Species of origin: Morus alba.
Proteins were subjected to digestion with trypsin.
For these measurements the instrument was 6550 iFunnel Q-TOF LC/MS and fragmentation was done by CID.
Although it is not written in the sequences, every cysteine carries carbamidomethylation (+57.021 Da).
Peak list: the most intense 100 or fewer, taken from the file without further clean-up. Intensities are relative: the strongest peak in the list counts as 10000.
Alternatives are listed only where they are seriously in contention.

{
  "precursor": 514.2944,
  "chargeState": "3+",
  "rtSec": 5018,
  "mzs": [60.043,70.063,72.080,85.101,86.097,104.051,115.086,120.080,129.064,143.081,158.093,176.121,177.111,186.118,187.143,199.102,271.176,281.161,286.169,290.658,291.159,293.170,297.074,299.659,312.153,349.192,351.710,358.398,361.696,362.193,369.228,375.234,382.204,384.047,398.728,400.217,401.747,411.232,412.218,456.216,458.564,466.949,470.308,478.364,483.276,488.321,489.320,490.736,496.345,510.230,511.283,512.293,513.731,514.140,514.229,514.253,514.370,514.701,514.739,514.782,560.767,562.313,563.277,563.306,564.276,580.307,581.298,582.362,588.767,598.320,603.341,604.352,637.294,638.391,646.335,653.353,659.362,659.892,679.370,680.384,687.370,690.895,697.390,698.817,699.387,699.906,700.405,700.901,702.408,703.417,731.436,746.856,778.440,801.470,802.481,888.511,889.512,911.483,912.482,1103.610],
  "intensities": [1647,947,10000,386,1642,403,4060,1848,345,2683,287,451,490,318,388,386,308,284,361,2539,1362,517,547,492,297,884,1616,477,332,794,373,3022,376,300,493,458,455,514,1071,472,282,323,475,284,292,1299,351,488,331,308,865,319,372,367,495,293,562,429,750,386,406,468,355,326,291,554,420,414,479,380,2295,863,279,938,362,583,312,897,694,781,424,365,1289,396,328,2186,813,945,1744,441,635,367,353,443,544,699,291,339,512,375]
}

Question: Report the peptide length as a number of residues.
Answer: Number of residues: 14.

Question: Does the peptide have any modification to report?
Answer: Yes. To be listed: carbamylation on the N-terminus.

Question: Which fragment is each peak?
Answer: 60.043 imm(S), 70.063 imm(P), 72.080 imm(V), 86.097 imm(L/I), 115.086 a1, 143.081 b1, 158.093 y1-NH3, 293.170 y5-H2O^2, 351.710 y6^2, 375.234 y3, 400.217 internal-VNVS, 412.218 internal-PTVN, 470.308 y4-H2O, 488.321 y4, 489.320 y4 13C, 511.283 internal-PTVNV, 598.320 internal-PTVNVS, 603.341 y5, 653.353 b6, 690.895 y13-H2O^2, 699.906 y13^2, 700.405 y13^2 13C, 700.901 y13^2 13C2, 702.408 y6, 703.417 y6 13C, 801.470 y7, 888.511 y8, 889.512 y8 13C

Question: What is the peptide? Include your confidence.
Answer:
- (+43.01)-VPTVNVSVVDLTVR (prob. 90%)

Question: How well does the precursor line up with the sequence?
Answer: m/z (calc) = 514.2946; error = -0.4 ppm.

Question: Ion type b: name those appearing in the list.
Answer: b1 and b6.